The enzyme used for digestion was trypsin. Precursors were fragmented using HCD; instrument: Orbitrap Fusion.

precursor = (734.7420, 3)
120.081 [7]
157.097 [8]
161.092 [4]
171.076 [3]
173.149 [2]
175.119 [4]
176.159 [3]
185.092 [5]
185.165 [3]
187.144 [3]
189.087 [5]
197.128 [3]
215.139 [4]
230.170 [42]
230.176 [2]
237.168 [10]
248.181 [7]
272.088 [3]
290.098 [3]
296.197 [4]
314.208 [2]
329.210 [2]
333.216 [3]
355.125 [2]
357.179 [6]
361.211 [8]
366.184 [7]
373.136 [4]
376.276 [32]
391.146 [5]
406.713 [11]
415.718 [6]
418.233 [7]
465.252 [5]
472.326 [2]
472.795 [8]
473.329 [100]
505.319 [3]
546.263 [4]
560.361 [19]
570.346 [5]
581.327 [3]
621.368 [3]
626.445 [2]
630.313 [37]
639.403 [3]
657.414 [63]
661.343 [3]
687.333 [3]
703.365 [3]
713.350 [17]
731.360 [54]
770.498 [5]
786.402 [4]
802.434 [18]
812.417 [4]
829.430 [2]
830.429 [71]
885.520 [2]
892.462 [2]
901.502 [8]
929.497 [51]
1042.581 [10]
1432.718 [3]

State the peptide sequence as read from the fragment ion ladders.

From precursor m/z 734.7420 and charge 3+, the neutral mass comes to 2201.204 Da.

From the C-terminus, the y series, with water plus one proton (19.018) as its origin:
y1 376.276: +357.258 = K(+229.16)
y2 473.329: +97.053 = P
y3 560.361: +87.032 = S
y4 657.414: +97.053 = P
y5 770.498: +113.084 = L/I
y6 885.520: +115.022 = D
From the last y ion to the intact peptide (MH+): 1316.69 = a gap (residues unknown)

In the b series, reading runs from the N-terminus and begins at a proton (1.007):
b1 361.211: +360.204 = M with the terminal +229.16
b2 418.233: +57.022 = G
b4 630.313: +212.080 = a gap that may be D + P (this step gives no order)
b5 731.360: +101.047 = T
b6 830.429: +99.069 = V
b7 929.497: +99.068 = V
b8 1042.581: +113.084 = L/I
b? 1432.718: +390.137 = a gap (residues unknown)

Joining the ladders at b 1042.581 and y 885.520: 275.12 = a gap that may be F + Q (this step gives no order)

Putting the steps together: (+229.16)-MG<212.080>TVVL<275.12>DLPSPK(+229.16). This is not a full sequence. L = Leu or Ile.

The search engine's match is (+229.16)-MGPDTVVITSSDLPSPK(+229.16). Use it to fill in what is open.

The gap of 212.080 is PD, calculated 212.080.
The gap of 275.12 is TSS, calculated 275.112.
Total: 2201.202 Da calculated, 2201.204 Da from the precursor.

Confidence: very strong, 99%
Ions assigned:
473.329  y2+
830.429  b6+
657.414  y4+
731.360  b5+
929.497  b7+
230.170  whole tag
630.313  b4+
376.276  y1+
560.361  y3+
802.434  a6+
713.350  b5-H2O+
237.168  y2++
1042.581  b8+
157.097  internal PS-CO
361.211  b1+
901.502  a7+
418.233  b2+
770.498  y5+
189.087  internal TS
185.092  internal PS
391.146  internal TSSD
161.092  internal TS-CO
215.139  internal IT
812.417  b6-H2O+
296.197  internal VIT-H2O
187.144  internal IT-CO
333.216  a1+
272.088  internal SSD-H2O
290.098  internal SSD
171.076  internal TS-H2O
639.403  y4-H2O+
1432.718  b12+
703.365  a5+
197.128  internal IT-H2O
329.210  y4++
885.520  y6+
314.208  internal VIT